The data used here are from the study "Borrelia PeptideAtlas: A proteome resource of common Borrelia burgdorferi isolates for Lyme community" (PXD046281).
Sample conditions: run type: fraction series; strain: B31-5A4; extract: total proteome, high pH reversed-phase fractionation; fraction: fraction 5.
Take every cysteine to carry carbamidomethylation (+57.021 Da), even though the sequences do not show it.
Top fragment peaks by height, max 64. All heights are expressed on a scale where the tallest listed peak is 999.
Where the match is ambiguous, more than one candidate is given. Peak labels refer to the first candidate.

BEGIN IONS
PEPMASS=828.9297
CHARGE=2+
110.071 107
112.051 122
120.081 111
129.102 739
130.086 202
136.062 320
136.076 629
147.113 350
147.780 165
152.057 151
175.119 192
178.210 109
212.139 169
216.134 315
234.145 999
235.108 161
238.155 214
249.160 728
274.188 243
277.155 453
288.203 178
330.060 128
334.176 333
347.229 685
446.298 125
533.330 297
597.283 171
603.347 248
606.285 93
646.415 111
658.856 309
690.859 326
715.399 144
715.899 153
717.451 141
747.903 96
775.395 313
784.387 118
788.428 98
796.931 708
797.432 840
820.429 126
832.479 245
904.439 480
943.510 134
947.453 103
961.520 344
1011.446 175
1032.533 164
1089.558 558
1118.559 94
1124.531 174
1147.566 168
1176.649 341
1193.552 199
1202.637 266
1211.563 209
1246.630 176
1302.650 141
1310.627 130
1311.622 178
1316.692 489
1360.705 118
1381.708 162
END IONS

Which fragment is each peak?
234.145 = y2, 797.432 = parent-CH4SO²⁺ 13C, 129.102 = y1-H2O, 249.160 = a2, 796.931 = parent-CH4SO²⁺, 347.229 = y3, 136.076 = immonium Y, 1316.692 = y13-CH4SO, 277.155 = b2, 147.113 = y1, 961.520 = y9, 1176.649 = y11, 334.176 = b3, 690.859 = y13²⁺, 216.134 = y2-H2O, 658.856 = y13-CH4SO²⁺, 533.330 = y5, 832.479 = y8, 1211.563 = b11, 130.086 = y1-NH3, 1193.552 = b11-H2O, 1311.622 = b12 13C, 1246.630 = b12-CH4SO, 1011.446 = b9, 1124.531 = b10, 597.283 = b11-H2O²⁺, 1147.566 = b11-CH4SO, 717.451 = y7, 943.510 = y9-H2O, 1310.627 = b12, 446.298 = y4, 646.415 = y6, 947.453 = b9-CH4SO, 606.285 = b11²⁺

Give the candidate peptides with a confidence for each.
- YLGM(ox)SKEDALSVLSK [0.99]

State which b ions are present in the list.
b2, b3, b9, b10, b11 and b12.

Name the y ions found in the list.
y1, y2, y3, y4, y5, y6, y7, y8, y9, y11 and y13.

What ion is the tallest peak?
m/z 234.145, ion y2, the last 2 residues (SK), charge 1+.

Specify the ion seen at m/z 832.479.
At m/z 832.479 the ion is y8, which denotes the last 8 residues (DALSVLSK), charge 1+.